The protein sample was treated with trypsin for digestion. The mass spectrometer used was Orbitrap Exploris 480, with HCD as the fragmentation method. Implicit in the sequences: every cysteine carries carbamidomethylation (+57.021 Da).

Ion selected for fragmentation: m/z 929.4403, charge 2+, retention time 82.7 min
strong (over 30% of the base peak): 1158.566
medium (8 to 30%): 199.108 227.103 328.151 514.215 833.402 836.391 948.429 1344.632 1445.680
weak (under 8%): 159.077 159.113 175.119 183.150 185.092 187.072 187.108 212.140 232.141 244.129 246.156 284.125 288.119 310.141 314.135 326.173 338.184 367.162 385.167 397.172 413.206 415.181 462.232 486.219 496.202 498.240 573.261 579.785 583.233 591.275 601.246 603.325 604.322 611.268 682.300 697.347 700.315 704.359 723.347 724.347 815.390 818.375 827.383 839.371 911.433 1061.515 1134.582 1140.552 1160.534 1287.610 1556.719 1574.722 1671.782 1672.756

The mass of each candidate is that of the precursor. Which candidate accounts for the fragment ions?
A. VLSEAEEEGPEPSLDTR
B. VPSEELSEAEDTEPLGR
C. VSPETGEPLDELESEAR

C, which is VSPETGEPLDELESEAR.

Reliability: firm, 99%
Fragment assignments: y(1) 175.119; y(2) 246.156; y(4) 462.232; y(5) 591.275; y(6) 704.359; y(7) 833.402; y(8) 948.429; y(9) 1061.515; y(10) 1158.566; y(10)++ 579.785; y(11) 1287.610; y(12) 1344.632; y(13) 1445.680; y(13)++ 723.347; y(14) 1574.722; y(15) 1671.782; y(15)++ 836.391; b(2) 187.108; b(4) 413.206; b(7) 700.315; y(5)-H2O 573.261; y(7)-H2O 815.390; y(10)-H2O 1140.552; y(14)-H2O 1556.719; y(15)-H2O++ 827.383; b(7)-H2O 682.300; a(2) 159.113; internal-TG 159.077; internal-SP 185.092; internal-GE 187.072; internal-PE-CO 199.108; internal-PE 227.103; internal-GEP 284.125; internal-ETG 288.119; internal-PET-H2O 310.141; internal-SPE 314.135; internal-PLD 326.173; internal-PET 328.151; internal-SPET 415.181; internal-PETGE 514.215; internal-PETGEP 611.268